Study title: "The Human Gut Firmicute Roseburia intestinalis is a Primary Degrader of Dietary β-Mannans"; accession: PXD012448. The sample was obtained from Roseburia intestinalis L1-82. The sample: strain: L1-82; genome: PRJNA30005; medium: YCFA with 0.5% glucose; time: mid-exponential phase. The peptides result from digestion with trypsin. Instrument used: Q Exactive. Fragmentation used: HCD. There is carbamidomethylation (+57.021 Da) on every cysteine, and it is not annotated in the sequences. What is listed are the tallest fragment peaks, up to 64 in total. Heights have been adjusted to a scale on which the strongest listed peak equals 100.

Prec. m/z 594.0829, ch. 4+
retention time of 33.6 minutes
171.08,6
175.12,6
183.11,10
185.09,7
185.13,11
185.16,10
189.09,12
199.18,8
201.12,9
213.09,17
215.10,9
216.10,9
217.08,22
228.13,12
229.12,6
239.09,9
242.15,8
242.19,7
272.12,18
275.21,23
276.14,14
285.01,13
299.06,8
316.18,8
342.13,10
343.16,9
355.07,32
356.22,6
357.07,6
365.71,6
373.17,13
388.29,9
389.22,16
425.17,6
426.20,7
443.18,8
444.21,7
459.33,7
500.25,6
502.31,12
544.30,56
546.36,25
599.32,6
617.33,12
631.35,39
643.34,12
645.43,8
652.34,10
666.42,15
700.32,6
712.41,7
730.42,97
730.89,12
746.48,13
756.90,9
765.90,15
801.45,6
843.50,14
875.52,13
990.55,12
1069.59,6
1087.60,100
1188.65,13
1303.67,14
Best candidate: M(ox)KLIEVIAGVN(deam)TPDETVSAIKK (0.99)
Molecular formula: C104H181N25O35S
Error: +6.4 ppm
Share of listed intensity explained: 81%
Cleavages seen: 17 of 21
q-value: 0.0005
Labelled peaks:
275.21: y2
388.29: y3
459.33: y4
546.36: y5
645.43: y6
746.48: y7
875.52: y8
990.55: y9
1087.60: y10
544.30: y10^2
1188.65: y11
1303.67: y12
652.34: y12^2
765.90: y15^2
276.14: b2
389.22: b3
502.31: b4
631.35: b5
316.18: b5^2
730.42: b6
365.71: b6^2
843.50: b7
1069.59: y10-18
643.34: y12-18^2
756.90: y15-18^2
666.42: b6-64
712.41: b6-18
183.11: internal TV-18
185.09: internal PD-28
185.13: internal IA
189.09: internal N(deam)T-28
201.12: internal TV
213.09: internal PD
215.10: internal VN(deam)
217.08: internal N(deam)T
228.13: internal AGV
229.12: internal EV
242.15: internal IAG
242.19: internal KL
272.12: internal GVN(deam)
342.13: internal PDE
343.16: internal AGVN(deam)
356.22: internal LIE
373.17: internal GVN(deam)T
443.18: internal TPDE